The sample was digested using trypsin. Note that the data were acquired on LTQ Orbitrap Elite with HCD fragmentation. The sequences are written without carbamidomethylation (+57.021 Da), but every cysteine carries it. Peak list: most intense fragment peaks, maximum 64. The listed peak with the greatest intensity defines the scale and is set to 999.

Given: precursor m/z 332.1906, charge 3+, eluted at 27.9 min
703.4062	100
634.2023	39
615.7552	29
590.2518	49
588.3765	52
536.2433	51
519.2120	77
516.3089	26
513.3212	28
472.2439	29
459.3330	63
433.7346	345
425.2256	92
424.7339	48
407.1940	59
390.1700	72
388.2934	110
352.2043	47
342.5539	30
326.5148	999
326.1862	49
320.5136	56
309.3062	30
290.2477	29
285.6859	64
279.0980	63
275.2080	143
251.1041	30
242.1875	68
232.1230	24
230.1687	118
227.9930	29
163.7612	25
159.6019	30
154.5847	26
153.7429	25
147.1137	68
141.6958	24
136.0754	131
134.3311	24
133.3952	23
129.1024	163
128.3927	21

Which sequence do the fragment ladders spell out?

Given a precursor m/z of 332.1906 and a charge of 3+, the neutral mass equals 993.550 Da.

y ladder, starting at 19.018 for water plus a proton, read from the C-terminus:
y1 147.1137: +128.0959 = K
y2 275.2080: +128.0943 = K
y3 388.2934: +113.0854 = L/I
y4 459.3330: +71.0396 = A
y5 588.3765: +129.0435 = E
y6 703.4062: +115.0297 = D
From the last y ion up to MH+: 291.15 = a gap (could be K + Y, in either order)

b series read N-terminus first; origin at a proton (1.007):
b(n) 407.1940: +406.1867 = a gap, not read here
b(n) 536.2433: +129.0493 = E

Result: <291.15>DEALKK, incomplete where a mass is shown. Read L as L or I.

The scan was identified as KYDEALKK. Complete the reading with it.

Gap 291.15 -> KY (291.158)
Its calculated mass is 993.549 Da, and the precursor gives 993.550.

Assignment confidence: almost certain
Annotation: 326.5148: p-NH3³⁺, 433.7346: y7²⁺, 129.1024: y1-H2O, 275.2080: y2, 136.0754: Y immonium, 230.1687: y4²⁺, 388.2934: y3, 703.4062: y6, 425.2256: y7-NH3²⁺, 519.2120: b4-NH3, 390.1700: b3-NH3, 242.1875: internal-LK, 147.1137: y1, 285.6859: y5-H2O²⁺, 279.0980: internal-YD, 459.3330: y4, 407.1940: b3, 588.3765: y5, 536.2433: b4, 326.1862: p-H2O³⁺, 590.2518: b5-NH3, 424.7339: b7²⁺, 352.2043: y6²⁺, 251.1041: internal-YD-CO